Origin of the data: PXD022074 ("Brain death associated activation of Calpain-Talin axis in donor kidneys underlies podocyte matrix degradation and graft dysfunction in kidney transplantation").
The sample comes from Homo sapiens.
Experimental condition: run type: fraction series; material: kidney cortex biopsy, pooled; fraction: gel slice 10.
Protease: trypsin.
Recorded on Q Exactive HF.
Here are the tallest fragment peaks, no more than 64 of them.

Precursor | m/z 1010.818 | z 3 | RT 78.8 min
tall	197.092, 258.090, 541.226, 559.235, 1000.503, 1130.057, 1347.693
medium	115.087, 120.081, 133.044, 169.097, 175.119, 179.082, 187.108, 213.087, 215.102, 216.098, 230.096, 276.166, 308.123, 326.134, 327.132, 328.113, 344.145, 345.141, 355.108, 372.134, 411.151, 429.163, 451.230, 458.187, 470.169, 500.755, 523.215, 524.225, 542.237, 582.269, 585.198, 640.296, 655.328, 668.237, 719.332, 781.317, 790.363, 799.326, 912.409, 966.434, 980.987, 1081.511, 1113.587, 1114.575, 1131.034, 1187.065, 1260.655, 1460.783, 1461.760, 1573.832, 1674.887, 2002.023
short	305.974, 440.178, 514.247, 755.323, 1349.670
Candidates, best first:
1) (ac)-ATENTVNPC(cam)PDDTLISFLPLAHMFER: 0.90
Mods: acetylation on the N-terminus and carbamidomethylation on C9 | Molecular formula: C133H204N34O43S2 | Theoretical neutral mass: 3029.4263 Da | Explained intensity: 80% | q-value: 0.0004 | Organism: Homo sapiens
Assignments:
  1000.503 y8+
  541.226 b5-H2O+
  1347.693 y11+
  197.092 b2-H2O+
  258.090 int. PC(cam)
  559.235 b5+
  1130.057 y19++
  1460.783 y12+
  1113.587 y9+
  640.296 b6-H2O+
  1260.655 y10+
  216.098 int. NT
  585.198 int. PC(cam)PDD
  326.134 b3-H2O+
  2002.023 y17+
  500.755 y8++
  328.113 int. PDD
  327.132 int. TEN-H2O
  372.134 int. NPC(cam)
  719.332 y5+
  790.363 y6+
  133.044 Imm-C(cam)
  230.096 int. PC(cam)-CO
  175.119 y1+
  458.187 b4+
  215.102 b2+
  1187.065 y20++
  470.169 int. PC(cam)PD
  345.141 int. TEN
  344.145 b3+
  187.108 a2+
  582.269 y4+
  655.328 int. PDDTLI
  120.081 Imm-F
  429.163 int. PDDT
  451.230 y3+
  1674.887 y14+
  1081.511 y18++
  213.087 int. PD
  755.323 b7-NH3+
  440.178 b4-H2O+